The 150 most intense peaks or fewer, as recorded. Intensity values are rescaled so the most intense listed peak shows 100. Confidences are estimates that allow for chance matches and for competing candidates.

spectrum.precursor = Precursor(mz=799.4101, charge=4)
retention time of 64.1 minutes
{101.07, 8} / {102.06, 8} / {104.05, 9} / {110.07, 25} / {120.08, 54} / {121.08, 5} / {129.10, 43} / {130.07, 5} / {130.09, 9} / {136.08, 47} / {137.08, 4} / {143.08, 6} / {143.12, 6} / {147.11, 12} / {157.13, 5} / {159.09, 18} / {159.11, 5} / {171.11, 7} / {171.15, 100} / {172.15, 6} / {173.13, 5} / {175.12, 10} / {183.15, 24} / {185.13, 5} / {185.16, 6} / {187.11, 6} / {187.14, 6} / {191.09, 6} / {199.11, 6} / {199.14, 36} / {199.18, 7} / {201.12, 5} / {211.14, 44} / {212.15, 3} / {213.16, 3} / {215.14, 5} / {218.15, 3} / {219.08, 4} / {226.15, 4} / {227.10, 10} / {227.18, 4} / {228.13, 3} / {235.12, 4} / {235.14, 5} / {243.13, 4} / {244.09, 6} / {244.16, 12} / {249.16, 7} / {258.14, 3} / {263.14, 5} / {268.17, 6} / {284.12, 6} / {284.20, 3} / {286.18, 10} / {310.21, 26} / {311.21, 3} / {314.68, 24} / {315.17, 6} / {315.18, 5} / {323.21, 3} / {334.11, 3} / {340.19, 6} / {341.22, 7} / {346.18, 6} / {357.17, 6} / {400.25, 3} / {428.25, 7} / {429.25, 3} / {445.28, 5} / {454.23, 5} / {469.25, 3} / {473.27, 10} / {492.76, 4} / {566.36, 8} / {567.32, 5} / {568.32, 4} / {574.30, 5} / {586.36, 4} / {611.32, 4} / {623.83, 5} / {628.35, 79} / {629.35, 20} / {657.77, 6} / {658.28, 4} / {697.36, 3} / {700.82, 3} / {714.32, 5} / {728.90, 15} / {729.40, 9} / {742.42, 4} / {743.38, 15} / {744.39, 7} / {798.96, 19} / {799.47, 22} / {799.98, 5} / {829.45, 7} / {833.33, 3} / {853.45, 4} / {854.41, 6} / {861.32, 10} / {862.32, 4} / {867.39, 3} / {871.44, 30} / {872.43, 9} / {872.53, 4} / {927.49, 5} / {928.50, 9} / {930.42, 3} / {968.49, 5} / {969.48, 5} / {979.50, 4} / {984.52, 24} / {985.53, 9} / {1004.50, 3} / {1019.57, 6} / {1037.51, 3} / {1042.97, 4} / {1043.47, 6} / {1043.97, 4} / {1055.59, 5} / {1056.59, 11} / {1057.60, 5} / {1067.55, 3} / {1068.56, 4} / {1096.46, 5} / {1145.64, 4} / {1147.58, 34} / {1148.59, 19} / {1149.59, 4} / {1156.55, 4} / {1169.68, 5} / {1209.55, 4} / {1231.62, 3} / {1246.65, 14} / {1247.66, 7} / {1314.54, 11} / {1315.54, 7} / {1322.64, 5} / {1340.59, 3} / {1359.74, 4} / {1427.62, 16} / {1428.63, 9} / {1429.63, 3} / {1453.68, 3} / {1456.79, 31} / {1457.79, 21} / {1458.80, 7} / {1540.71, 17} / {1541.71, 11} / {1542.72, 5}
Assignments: 175.12 -> y1 +R, 346.18 -> y3 +GN, 628.35 -> y5 +PK(cam), 314.68 -> y5^2+, 743.38 -> y6 +D, 871.44 -> y7 +Q, 984.52 -> y8 +I, 492.76 -> y8^2+, 1147.58 -> y9 +Y, 574.30 -> y9^2+, 1246.65 -> y10 +V, 623.83 -> y10^2+, 1359.74 -> y11 +L, 1456.79 -> y12 +P, 728.90 -> y12^2+, 199.14 -> b2 +VV, 286.18 -> b3 +S, 611.32 -> y5-NH3, 854.41 -> y7-NH3, 268.17 -> b3-H2O, 171.15 -> a2, 159.11 -> internal VS-CO, 183.15 -> internal PL-CO, 185.16 -> internal LV-CO, 187.11 -> internal VS, 191.09 -> internal SM-CO, 199.18 -> internal LI-CO, 211.14 -> internal PL, 213.16 -> internal LV, 215.14 -> internal EL-CO, 219.08 -> internal SM, 227.18 -> internal LI, 228.13 -> internal LN, 235.12 -> internal HP, 235.14 -> internal VY-CO, 243.13 -> internal EL, 244.09 -> internal EN, 263.14 -> internal VY, 310.21 -> internal PLV, 334.11 -> internal SMD, 357.17 -> internal LNE, 454.23 -> internal PLNE, 473.27 -> internal PLVY, 567.32 -> internal PLNEL, 586.36 -> internal PLVYI, 101.07 -> immonium Q, 102.06 -> immonium E, 104.05 -> immonium M, 110.07 -> immonium H, 120.08 -> immonium F, 136.08 -> immonium Y, 121.08 -> immonium F iso1, 137.08 -> immonium Y iso1, 172.15 -> a2 iso1, 212.15 -> internal PL iso1, 311.21 -> internal PLV iso1, 315.18 -> y5^2+ iso1, 629.35 -> y5 iso1, 729.40 -> y12^2+ iso1, 744.39 -> y6 iso1, 985.53 -> y8 iso1, 1148.59 -> y9 iso1, 1149.59 -> y9 iso2, 1247.66 -> y10 iso1, 1457.79 -> y12 iso1, 1458.80 -> y12 iso2
Sequence: VVSMDENFHPLNELIPLVYIQDPK(cam)GNR - low
Measured neutral mass: 3193.611 Da

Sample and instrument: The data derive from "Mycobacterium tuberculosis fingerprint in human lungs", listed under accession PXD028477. Species listed for the study: Homo sapiens and Mycobacterium tuberculosis H37Rv. Sample details: material: exhaled breath condensate; extract: total protein, trypsin digest. Protease for the digest: trypsin. Mass spectrometer used: Q Exactive HF-X.